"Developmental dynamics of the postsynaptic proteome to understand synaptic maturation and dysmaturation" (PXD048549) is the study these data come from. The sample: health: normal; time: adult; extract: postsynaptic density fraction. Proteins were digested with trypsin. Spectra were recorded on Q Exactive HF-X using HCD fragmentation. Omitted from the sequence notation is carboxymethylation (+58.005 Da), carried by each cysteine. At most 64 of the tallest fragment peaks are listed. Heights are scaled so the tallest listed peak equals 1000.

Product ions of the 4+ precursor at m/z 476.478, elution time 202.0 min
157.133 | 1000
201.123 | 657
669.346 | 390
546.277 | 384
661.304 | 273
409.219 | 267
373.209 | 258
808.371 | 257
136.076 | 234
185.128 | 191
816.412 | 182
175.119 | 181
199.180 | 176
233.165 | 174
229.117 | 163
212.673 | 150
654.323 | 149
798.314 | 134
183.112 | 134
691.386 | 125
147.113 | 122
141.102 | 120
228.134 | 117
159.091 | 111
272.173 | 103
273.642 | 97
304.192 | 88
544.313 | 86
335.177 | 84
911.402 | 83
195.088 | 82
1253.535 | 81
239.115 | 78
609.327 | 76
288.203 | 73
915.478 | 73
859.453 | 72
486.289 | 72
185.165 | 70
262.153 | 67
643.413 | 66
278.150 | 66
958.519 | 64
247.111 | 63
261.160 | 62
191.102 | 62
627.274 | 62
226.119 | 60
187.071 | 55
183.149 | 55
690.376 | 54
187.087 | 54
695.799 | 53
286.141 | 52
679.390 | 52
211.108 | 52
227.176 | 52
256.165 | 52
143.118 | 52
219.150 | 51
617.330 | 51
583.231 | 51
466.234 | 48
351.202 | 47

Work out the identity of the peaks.
y1 +R	175.119
y2 +S	262.153
y3 +F	409.219
y4 +H	546.277
y4^2	273.642
y5 +D	661.304
y6 +F	808.371
y10	1253.535
y10^2	627.274
y11^2 +H	695.799
b2 +AI	185.128
a2	157.133

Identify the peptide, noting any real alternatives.
AILNTHGCNIFDHFSR
Reliability: confident

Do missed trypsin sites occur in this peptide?
No missed sites.

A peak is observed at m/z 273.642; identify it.
At m/z 273.642: y4^2, corresponding to the last 4 residues (HFSR), charge 2+.

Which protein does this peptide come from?
cGMP-dependent 3',5'-cyclic phosphodiesterase (Pde2a, Q922S4, Mus musculus), residues 735 to 750; it is shared, with other genes numbering 2.

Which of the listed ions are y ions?
y1, y2, y3, y4, y5, y6, y10 and y11.